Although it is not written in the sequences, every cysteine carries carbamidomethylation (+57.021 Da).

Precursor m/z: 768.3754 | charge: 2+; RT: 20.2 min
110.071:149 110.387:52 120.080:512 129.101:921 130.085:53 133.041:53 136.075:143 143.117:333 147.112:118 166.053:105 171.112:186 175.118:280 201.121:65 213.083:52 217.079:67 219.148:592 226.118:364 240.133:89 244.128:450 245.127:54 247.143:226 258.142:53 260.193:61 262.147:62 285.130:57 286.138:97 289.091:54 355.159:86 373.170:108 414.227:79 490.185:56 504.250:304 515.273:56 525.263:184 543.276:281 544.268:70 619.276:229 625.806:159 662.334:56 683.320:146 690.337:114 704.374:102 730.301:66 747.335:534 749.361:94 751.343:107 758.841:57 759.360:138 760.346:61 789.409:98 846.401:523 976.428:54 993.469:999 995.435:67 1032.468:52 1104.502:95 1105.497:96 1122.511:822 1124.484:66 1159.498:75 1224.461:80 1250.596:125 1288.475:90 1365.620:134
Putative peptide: GIDKEFVQDNQSR
Chance of being right: 0.99
Modifications: none | Theoretical neutral mass: 1534.7376 Da | Precursor error: -0.9 ppm | Matched intensity: 69% | Backbone bonds with an ion: 10 of 12 | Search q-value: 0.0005 | Precursor neutral mass: 1534.736 Da | Specificity: one end was not made by the enzyme | Residues the ladder does not order: G1-I2, N10-Q11
Peaks accounted for:
F immonium: 120.080
a2: 143.117
b2: 171.112
y1: 175.118
int FV-CO: 219.148
int DK: 244.128
int FV: 247.143
a3: 258.142
y2: 262.147
b3: 286.138
int DKE-H2O: 355.159
int DKE: 373.170
b4: 414.227
y4: 504.250
b5-H2O: 525.263
b5: 543.276
y5: 619.276
y10^2: 625.806
y11^2: 683.320
b6: 690.337
y6-NH3: 730.301
y6: 747.335
parent-H2O^2: 759.360
b7: 789.409
y7: 846.401
y8: 993.469
y9-H2O: 1104.502
y9-H2O iso1: 1105.497
y9: 1122.511
y10: 1250.596
y11: 1365.620

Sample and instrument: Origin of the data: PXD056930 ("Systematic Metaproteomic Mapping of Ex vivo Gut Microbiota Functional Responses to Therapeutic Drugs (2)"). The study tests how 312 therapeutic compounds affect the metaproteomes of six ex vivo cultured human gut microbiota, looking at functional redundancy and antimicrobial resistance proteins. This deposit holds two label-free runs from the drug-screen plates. Sample details: organism: human gut metagenome; material: feces (ex vivo cultured gut microbiota). Proteins were subjected to digestion with trypsin. These are HCD spectra acquired on Orbitrap Exploris 480.